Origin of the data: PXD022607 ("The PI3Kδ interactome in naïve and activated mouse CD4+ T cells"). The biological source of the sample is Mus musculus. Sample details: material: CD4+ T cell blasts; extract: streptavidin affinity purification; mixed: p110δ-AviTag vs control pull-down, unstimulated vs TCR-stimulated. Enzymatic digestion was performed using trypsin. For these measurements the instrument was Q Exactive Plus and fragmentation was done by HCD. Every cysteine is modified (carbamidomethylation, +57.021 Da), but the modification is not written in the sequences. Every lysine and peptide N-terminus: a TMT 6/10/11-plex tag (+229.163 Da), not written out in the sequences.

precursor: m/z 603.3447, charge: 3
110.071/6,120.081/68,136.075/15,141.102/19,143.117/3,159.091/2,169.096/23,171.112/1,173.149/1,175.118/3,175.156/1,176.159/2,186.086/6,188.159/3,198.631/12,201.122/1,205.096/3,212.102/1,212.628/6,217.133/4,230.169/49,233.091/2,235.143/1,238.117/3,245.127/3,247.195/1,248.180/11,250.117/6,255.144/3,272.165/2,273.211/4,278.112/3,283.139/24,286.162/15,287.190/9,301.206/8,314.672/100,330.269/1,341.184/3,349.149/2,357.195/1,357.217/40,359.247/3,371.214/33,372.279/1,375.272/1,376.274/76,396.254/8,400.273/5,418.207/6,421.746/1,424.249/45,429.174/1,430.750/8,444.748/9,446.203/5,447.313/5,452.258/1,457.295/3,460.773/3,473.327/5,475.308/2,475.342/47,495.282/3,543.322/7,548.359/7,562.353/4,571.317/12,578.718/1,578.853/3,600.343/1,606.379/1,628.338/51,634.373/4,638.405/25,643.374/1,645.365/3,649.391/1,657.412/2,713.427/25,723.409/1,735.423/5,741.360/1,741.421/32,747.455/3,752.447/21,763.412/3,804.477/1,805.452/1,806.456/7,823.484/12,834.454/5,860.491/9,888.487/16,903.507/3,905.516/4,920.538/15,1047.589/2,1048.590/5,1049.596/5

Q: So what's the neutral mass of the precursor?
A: 1807.012 Da, i.e. (m/z − 1.00728) × 3.

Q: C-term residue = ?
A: Lysine (K).

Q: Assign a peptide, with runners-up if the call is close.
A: GHFGLFPANYVK
Certainty: very high

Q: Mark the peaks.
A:
376.274 y1
475.342 y2
638.405 y3
752.447 y4
823.484 y5
920.538 y6
460.773 y6^2+
287.190 b1
424.249 b2
212.628 b2^2+
571.317 b3
286.162 b3^2+
628.338 b4
314.672 b4^2+
741.421 b5
371.214 b5^2+
888.487 b6
444.748 b6^2+
359.247 y1-NH3
735.423 y4-NH3
806.456 y5-NH3
903.507 y6-NH3
452.258 y6-NH3^2+
723.409 b5-H2O
396.254 a2
543.322 a3
600.343 a4
713.427 a5
860.491 a6
141.102 int. PA-CO
143.117 int. GL-CO
169.096 int. PA
171.112 int. GL
186.086 int. AN
205.096 int. FG
217.133 int. FP-CO
245.127 int. FP
250.117 int. NY-CO
278.112 int. NY
283.139 int. PAN
349.149 int. ANY
446.203 int. PANY
110.071 imm. H
120.081 imm. F
136.075 imm. Y
230.169 whole tag